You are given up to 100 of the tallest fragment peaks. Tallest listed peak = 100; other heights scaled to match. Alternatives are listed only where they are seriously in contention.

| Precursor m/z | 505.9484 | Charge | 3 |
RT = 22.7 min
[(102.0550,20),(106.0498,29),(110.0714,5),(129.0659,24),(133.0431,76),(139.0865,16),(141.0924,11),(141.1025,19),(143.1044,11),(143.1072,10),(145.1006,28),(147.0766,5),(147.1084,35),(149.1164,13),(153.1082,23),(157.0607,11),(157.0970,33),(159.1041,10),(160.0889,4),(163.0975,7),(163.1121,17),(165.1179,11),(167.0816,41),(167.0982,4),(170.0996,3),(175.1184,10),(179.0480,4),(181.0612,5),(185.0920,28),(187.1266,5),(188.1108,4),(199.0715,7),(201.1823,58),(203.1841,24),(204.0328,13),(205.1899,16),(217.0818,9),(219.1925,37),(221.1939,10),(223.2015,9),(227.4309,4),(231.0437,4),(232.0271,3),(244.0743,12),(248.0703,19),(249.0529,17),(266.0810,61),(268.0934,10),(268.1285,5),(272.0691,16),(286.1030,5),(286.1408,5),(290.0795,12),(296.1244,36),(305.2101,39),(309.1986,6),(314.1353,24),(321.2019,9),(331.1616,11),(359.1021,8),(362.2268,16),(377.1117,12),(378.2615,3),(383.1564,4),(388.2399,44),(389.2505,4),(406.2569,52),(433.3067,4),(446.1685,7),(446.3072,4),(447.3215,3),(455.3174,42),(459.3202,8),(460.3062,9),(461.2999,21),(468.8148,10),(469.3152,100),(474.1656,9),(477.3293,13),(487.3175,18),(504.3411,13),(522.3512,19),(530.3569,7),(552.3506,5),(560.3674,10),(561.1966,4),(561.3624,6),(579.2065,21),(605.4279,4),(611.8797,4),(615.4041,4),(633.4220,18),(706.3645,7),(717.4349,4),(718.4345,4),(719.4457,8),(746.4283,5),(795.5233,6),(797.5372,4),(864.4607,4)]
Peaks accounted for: 106.0498: y1 +S, 266.0810: y2 +C[Carbamidomethyl], 579.2065: y5 +PSE, 406.2569: b1 +[iTRAQ8plex]-T, 469.3152: b3++ +VK[iTRAQ8plex], 561.3624: b5++ +PS, 248.0703: y2-H2O, 377.1117: y3-H2O, 561.1966: y5-H2O, 487.3175: b2-H2O, 460.3062: b3-H2O++, 552.3506: b5-H2O++, 378.2615: a1, 477.3293: a2, 296.1244: internal PSE-H2O, 314.1353: internal PSE, 474.1656: internal PSEC[Carbamidomethyl], 102.0550: Imm-E, 133.0431: Imm-C(cam), 305.2101: whole tag
Suggested sequence: [iTRAQ8plex]-TVK[iTRAQ8plex]PSEC[Carbamidomethyl]S - fairly high, 95%
Modifications: an iTRAQ 8-plex tag on the N-terminus, an iTRAQ 8-plex tag on K3 and carbamidomethylation on C7 | Error: +0.6 ppm | Intensity explained: 36% | Bond coverage: 5 of 7 | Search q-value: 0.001 | Observed mass: 1514.823 Da | Order not fixed by the main ion series: V2-K3, P4-S5

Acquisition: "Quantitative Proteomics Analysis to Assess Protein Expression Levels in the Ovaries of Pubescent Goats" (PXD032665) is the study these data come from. The sample material stems from Capra hircus. Conditions of this sample: strain: Anhui white goat; material: ovary; itraq mix: prepubertal and pubertal ovaries. The protease used was trypsin. Note that the instrument was Q Exactive HF.